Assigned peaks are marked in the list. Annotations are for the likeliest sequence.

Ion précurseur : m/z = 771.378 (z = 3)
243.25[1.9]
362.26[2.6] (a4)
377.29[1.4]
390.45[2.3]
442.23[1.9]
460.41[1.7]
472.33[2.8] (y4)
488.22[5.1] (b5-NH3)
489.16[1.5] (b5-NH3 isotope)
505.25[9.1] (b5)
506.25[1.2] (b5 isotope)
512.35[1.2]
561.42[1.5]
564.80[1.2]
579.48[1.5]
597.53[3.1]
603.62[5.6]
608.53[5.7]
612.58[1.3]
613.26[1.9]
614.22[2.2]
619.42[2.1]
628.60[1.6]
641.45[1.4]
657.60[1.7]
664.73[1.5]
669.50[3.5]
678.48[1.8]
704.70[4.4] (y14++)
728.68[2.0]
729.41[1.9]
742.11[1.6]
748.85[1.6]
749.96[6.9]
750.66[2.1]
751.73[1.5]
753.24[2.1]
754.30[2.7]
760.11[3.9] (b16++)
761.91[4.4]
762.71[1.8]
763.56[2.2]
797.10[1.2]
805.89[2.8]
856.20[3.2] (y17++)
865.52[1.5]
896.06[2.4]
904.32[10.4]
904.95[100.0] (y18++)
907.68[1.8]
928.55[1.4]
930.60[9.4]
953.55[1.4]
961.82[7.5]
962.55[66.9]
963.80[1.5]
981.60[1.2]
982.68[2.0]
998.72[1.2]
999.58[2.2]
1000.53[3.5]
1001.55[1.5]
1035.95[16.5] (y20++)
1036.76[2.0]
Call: AGNFDPTAMALATADAHGQPSLR - good
PTMs: none; Molecular formula: C98H154N30O33S; Theoretical neutral mass: 2311.1015 Da; Share of listed intensity explained: 43%; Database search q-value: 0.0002; Order taken from the database: A1-N3, F4-D5, T7-M9, A10-A16, H17-Q19, P20-R23

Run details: The sample under study is from Acidithiobacillus caldus. Reference proteome of the acidophilic sulfur-oxidising bacterium Acidithiobacillus caldus grown axenically in continuous culture, part of a biomining project studying planktonic and biofilm cells of single and mixed acidophile cultures on chalcopyrite. The sample: strain: DSM 8584; genome: GCF_000175575.2; setting: axenic continuous culture, 38 °C; medium: Mackintosh basal salt medium with 5 mM potassium tetrathionate, pH 2.0. Proteolytic enzyme: trypsin. Which instrument and fragmentation? LTQ Orbitrap Elite and CID. MS2 resolution: low (0.5 m/z tolerance).